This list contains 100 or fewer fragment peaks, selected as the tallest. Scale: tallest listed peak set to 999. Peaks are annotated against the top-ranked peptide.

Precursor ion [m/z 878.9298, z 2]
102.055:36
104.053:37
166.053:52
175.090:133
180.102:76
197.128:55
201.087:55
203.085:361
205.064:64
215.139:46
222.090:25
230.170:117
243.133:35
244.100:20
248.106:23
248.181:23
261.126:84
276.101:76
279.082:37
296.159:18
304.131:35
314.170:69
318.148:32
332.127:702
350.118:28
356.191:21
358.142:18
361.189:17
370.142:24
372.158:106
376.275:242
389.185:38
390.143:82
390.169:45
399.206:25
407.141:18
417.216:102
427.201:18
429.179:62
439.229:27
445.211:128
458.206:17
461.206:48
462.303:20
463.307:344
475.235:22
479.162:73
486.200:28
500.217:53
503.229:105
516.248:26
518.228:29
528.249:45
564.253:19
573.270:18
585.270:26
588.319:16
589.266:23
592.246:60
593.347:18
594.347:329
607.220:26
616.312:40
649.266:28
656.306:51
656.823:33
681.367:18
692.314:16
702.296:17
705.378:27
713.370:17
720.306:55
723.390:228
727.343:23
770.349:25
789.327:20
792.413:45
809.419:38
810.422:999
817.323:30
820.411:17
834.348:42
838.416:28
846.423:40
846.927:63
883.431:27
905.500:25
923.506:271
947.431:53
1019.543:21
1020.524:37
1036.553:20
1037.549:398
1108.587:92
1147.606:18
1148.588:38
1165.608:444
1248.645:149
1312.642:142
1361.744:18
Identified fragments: 376.275 is y1, 463.307 is y2, 594.347 is y3, 723.390 is y4, 810.422 is y5, 923.506 is y6, 1037.549 is y7, 1108.587 is y8, 1165.608 is y9, 1312.642 is y10, 656.823 is y10²⁺, 713.370 is y11²⁺, 203.085 is b2, 332.127 is b3, 445.211 is b4, 592.246 is b5, 649.266 is b6, 720.306 is b7, 834.348 is b8, 947.431 is b9, 705.378 is y4-H2O, 792.413 is y5-H2O, 905.500 is y6-H2O, 1019.543 is y7-H2O, 1020.524 is y7-NH3, 1147.606 is y9-H2O, 1148.588 is y9-NH3, 1248.645 is y10-CH4SO, 681.367 is y11-CH4SO²⁺, 427.201 is b4-H2O, 528.249 is b5-CH4SO, 585.270 is b6-CH4SO, 656.306 is b7-CH4SO, 702.296 is b7-H2O, 770.349 is b8-CH4SO, 817.323 is b8-NH3, 883.431 is b9-CH4SO, 175.090 is a2, 304.131 is a3, 417.216 is a4, 564.253 is a5, 692.314 is a7, 846.927 is parent-CH4SO²⁺, 201.087 is int(AE), 205.064 is int(M[Oxidation]G), 215.139 is int(EI-CO), 243.133 is int(EI), 261.126 is int(IM[Oxidation]), 276.101 is int(M[Oxidation]GA), 296.159 is int(AEI-H2O), 314.170 is int(AEI), 318.148 is int(IM[Oxidation]G), 356.191 is int(GANI), 372.158 is int(EIM[Oxidation]-H2O), 389.185 is int(IM[Oxidation]GA), 390.143 is int(M[Oxidation]GAN), 390.169 is int(EIM[Oxidation]), 461.206 is int(AEIM[Oxidation]), 102.055 is imm. E, 104.053 is imm. M, 230.170 is tag ion
Call: MAEIM[Oxidation]GANISEMSK[TMT6plex] - 99%
Modifications: oxidation on M5 and a TMT 6/10/11-plex tag on K14; Chemical formula: C69[13C]4H126N17[15N]O25S3; Monoisotopic mass: 1755.8408 Da; Precursor mass error: +2.4 ppm; Matched intensity: 85%; Bond coverage: 12 of 13; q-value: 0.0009; Protein's organism: Oceanidesulfovibrio marinus; Order not shown by the fragments: M1-A2

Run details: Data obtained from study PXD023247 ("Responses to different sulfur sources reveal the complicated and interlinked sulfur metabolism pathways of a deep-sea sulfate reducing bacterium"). The biological source of the sample is Oceanidesulfovibrio marinus. The sample: run type: fraction series; strain: CS1; material: cells. Proteins were digested with trypsin. Acquisition details: instrument Q Exactive Plus, fragmentation HCD.